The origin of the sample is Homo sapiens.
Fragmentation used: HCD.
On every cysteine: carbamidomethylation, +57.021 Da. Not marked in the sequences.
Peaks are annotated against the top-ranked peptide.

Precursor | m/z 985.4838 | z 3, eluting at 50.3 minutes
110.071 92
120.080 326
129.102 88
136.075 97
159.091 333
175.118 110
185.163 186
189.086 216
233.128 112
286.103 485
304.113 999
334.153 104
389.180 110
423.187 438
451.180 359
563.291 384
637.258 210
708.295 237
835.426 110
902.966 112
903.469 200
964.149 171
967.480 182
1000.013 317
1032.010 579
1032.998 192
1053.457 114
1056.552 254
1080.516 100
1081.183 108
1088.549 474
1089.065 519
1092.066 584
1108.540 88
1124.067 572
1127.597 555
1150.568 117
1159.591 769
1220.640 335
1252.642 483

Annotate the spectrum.
175.118 (y1), 563.291 (y4), 1053.457 (y8), 902.966 (y15++), 967.480 (y16++), 1032.010 (y17++), 1088.549 (y18++), 1124.067 (y19++), 1159.591 (y20++), 189.086 (b2), 304.113 (b3), 451.180 (b4), 637.258 (b5), 708.295 (b6), 1000.013 (y17-CH4SO++), 1056.552 (y18-CH4SO++), 1092.066 (y19-CH4SO++), 1127.597 (y20-CH4SO++), 286.103 (b3-H2O), 423.187 (a4), 964.149 (prec-CH4SO+++), 334.153 (int(FW)), 389.180 (int(TWT)), 120.080 (immonium F), 159.091 (immonium W), 903.469 (y15++ isotope)

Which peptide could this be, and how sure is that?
{"TSDFWAALEEASRLPVKEVM(ox)DTWTR": 0.99}

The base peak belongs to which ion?
m/z 304.113 is assigned as b3, that is, the first 3 residues (TSD), charge 1+.

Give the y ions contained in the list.
y1, y4, y8, y15, y16, y17, y18, y19 and y20.